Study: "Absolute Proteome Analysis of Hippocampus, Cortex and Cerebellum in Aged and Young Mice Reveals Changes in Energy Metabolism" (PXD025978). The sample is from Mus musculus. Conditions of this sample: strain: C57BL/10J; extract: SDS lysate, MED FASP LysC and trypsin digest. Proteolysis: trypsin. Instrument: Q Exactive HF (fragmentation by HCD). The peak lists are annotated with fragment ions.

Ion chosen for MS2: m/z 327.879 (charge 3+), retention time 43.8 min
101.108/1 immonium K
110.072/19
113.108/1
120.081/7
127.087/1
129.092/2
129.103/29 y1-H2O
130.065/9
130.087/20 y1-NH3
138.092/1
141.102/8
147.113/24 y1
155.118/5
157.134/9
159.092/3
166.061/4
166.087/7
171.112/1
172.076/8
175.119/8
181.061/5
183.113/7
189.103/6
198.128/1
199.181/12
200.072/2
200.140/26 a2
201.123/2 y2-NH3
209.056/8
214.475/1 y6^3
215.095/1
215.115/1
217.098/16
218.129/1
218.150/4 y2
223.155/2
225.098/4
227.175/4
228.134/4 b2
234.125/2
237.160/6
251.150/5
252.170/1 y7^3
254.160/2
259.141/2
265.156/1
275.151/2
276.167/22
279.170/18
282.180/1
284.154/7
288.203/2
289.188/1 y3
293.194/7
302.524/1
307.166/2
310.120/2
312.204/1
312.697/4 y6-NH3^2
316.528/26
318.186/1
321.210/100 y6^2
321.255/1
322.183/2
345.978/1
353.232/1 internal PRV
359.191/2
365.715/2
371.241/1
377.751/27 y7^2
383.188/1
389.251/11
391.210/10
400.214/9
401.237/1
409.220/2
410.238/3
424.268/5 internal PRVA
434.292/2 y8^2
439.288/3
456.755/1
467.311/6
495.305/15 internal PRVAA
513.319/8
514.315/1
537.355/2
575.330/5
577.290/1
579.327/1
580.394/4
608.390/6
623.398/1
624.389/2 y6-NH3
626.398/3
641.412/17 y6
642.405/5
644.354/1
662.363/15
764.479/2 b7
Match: NLLPRVAAK - almost certain
Modified residues: none | Calculated mass: 980.6131 Da | Bonds covered: 6 of 8 | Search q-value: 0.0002 | Order not fixed by the main ion series: P4-V6
Probably mixed in: AIHSWLTR (3+), giving 175.119 y1 | 276.167 y2 | 389.251 y3 | 409.220 b4 | 575.330 y4 | 662.363 y5